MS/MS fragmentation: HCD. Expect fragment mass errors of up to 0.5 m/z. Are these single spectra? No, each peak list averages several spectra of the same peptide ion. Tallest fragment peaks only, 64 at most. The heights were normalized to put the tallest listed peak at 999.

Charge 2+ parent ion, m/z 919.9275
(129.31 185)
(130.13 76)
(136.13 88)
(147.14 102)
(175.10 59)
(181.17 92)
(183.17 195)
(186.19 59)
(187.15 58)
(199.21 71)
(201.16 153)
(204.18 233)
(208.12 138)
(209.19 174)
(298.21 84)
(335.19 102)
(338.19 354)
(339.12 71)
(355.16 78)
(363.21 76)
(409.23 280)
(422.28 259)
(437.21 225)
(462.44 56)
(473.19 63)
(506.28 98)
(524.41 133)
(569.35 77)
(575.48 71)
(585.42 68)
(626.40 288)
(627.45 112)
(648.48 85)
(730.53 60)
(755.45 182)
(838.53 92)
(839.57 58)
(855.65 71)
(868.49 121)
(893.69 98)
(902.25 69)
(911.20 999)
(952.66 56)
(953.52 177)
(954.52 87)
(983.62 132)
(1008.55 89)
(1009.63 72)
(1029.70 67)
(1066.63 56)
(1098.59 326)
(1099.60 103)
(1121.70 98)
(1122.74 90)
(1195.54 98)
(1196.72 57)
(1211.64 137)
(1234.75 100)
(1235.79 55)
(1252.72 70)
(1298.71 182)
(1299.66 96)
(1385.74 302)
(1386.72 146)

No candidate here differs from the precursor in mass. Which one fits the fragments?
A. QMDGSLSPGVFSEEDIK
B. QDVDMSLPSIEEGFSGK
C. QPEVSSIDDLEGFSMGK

Select C (QPEVSSIDDLEGFSMGK). Matched b and y ions: 2 for A, 4 for B and 15 for C.

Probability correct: 0.99
Peak assignments: y_1 147.14 | y_2-H2O 186.19 | y_2 204.18 | b_2-H2O 208.12 | b_2-NH3 209.19 | y_3 335.19 | b_3-NH3 338.19 | b_3 355.16 | y_4 422.28 | b_4-NH3 437.21 | b_5-NH3 524.41 | y_5 569.35 | y_6 626.40 | y_6 M+1 627.45 | y_7 755.45 | b_8-H2O 838.53 | y_8 868.49 | precursor-H2O++ 911.20 | b_9-H2O 953.52 | y_9 983.62 | b_10-H2O 1066.63 | y_10 1098.59 | y_10 M+1 1099.60 | y_11 1211.64 | b_12-H2O 1252.72 | y_12 1298.71 | y_12 M+1 1299.66 | y_13 1385.74 | y_13 M+1 1386.72